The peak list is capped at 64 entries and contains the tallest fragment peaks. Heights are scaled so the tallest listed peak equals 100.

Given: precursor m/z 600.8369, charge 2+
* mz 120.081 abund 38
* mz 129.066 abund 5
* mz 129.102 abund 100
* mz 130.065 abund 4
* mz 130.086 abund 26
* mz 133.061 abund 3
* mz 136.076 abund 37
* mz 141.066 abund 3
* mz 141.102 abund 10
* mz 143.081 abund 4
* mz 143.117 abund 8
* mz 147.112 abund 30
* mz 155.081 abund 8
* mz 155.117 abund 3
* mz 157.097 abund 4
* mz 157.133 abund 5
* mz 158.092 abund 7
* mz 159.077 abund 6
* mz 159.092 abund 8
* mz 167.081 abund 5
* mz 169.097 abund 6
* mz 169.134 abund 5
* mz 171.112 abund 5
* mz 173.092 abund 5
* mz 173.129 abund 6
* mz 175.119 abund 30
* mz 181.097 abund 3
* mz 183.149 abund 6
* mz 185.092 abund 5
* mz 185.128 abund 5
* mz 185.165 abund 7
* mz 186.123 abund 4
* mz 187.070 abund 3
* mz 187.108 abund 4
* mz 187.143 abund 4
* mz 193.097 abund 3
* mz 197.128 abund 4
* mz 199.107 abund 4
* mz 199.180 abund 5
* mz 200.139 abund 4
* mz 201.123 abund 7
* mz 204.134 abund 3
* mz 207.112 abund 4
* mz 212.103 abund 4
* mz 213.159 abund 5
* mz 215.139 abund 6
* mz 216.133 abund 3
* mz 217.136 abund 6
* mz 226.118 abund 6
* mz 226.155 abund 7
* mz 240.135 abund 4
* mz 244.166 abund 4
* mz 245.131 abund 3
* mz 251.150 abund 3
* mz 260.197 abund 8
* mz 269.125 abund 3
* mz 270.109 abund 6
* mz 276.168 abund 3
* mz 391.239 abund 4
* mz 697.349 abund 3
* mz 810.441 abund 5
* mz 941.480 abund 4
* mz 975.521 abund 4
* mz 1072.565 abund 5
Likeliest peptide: KPGDVEALMLK (high, 99%)
Calculated mass: 1199.6584 Da
Precursor error: +0.7 ppm
Share of listed intensity explained: 37%
Cleavages seen: 6 of 10
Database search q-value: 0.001
Order not fixed by the main ion series: G3-A7
Fragment matches: y1-H2O (129.10); y1 (147.11); y1-NH3 (130.09); y2 (260.20); b2 (226.16); y10 (1072.57); b8 (810.44); y9 (975.52); b9 (941.48); b5-H2O++ (240.14); y3 (391.24); b7 (697.35)

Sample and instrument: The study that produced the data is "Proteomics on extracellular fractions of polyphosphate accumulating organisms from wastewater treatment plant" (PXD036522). The digestion used trypsin. Instrument = Q Exactive; fragmentation = HCD.